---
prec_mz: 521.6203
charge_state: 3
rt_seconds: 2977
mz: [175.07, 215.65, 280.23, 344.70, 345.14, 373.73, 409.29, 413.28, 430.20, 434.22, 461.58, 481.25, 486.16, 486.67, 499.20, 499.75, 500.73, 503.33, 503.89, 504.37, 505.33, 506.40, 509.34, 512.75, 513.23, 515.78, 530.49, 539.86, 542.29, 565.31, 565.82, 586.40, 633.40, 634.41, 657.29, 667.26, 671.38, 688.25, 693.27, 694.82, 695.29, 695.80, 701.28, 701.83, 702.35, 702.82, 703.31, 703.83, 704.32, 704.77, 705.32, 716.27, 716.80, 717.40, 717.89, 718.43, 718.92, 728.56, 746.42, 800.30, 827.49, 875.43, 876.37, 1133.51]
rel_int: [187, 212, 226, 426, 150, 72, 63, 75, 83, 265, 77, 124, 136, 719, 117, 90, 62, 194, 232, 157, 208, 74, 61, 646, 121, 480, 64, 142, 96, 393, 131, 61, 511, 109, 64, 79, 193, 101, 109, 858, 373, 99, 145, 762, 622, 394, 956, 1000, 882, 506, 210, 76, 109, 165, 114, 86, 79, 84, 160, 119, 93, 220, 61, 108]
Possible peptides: {"(tmtpro)-EAQLEEEVRR": "99%"}
Formula: C59[13C]7H112N18[15N]2O23; Theoretical neutral mass: 1561.8385 Da; Matched intensity: 32%; Bond coverage: 8 of 9; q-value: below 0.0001; Protein match: Chromosome partition protein Smc (smc, A0A291QGT7); Taxon: Streptomyces formicae; Neutral mass: 1561.839 Da
Annotated peaks: 694.82 [b9(2+)] | 633.40 [b3] | 515.78 [prec-H2O(3+)] | 344.70 [y5(2+)] | 565.31 [y9(2+)] | 434.22 [b1] | 280.23 [y4(2+)] | 875.43 [b5] | 215.65 [y3(2+)] | 505.33 [b2] | 175.07 [y1] | 746.42 [b4] | 634.41 [b3+i] | 1133.51 [b7] | 688.25 [y5] | 542.29 [y4-NH3] | 430.20 [y3] | 413.28 [y3-NH3] | 506.40 [b2+i] | 373.73 [b4(2+)] | 409.29 [y6(2+)] | 876.37 [b5+i]

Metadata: The sample material stems from Streptomyces formicae. Recorded for this sample: material: whole-cell biomass; medium: SFM agar; time: 5 days growth. Digestion enzyme: trypsin. Which instrument and fragmentation? Orbitrap Eclipse and CID. The fragment scans are low resolution (about ±0.5 m/z).